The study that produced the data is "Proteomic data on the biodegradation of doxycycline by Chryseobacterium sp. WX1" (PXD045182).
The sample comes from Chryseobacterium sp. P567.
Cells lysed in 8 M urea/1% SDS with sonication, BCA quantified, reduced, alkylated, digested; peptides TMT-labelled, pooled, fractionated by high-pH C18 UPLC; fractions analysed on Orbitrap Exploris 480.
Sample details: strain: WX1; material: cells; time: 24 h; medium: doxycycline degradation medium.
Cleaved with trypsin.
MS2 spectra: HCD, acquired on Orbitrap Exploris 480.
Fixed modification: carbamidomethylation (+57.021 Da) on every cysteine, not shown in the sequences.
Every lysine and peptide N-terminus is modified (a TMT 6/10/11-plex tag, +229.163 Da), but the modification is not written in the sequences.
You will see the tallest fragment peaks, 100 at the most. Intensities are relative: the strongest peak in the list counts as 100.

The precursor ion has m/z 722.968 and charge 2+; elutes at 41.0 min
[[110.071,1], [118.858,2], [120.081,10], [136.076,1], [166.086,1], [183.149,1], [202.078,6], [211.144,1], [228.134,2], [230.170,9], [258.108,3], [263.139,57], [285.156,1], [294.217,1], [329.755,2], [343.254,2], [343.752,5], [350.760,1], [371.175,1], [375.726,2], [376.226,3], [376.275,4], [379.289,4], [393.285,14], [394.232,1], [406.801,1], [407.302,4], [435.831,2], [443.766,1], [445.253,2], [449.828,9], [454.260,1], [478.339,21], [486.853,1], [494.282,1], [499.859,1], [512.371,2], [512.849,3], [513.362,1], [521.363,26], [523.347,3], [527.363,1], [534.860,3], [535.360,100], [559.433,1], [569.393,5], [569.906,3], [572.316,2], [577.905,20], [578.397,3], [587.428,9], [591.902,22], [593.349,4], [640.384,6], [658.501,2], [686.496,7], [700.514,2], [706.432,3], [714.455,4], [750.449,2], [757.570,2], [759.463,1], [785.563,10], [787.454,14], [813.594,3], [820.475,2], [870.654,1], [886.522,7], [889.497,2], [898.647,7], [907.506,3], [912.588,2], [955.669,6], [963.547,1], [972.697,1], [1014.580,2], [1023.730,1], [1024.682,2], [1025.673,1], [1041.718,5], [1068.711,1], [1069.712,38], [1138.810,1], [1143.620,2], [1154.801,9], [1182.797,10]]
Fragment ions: 166.086 -> y1 +F | 263.139 -> y2 +P | 376.226 -> y3 +L | 587.428 -> b1 +K | 686.496 -> b2 +V | 785.563 -> b3 +V | 898.647 -> b4 +I | 449.828 -> b4^2 | 955.669 -> b5 +G | 478.339 -> b5^2 | 1069.712 -> b6 +N | 535.360 -> b6^2 | 1182.797 -> b7 +L | 591.902 -> b7^2 | 559.433 -> a1 | 658.501 -> a2 | 757.570 -> a3 | 870.654 -> a4 | 1041.718 -> a6 | 1154.801 -> a7 | 714.455 -> p-17^2 | 183.149 -> internal LP-28 | 211.144 -> internal LP | 228.134 -> internal NL | 285.156 -> internal IGN | 120.081 -> immonium F | 230.170 -> tag ion
Rank 1: KVVIGNLPF
ID confidence: secure, 99%
Molecular formula: C64[13C]8H119N13[15N]2O15 | Cleavages seen: 8 of 8 | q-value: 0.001 | Precursor neutral mass: 1443.921 Da | Cleavage: one end was not made by the enzyme | Stretches of unproven order: none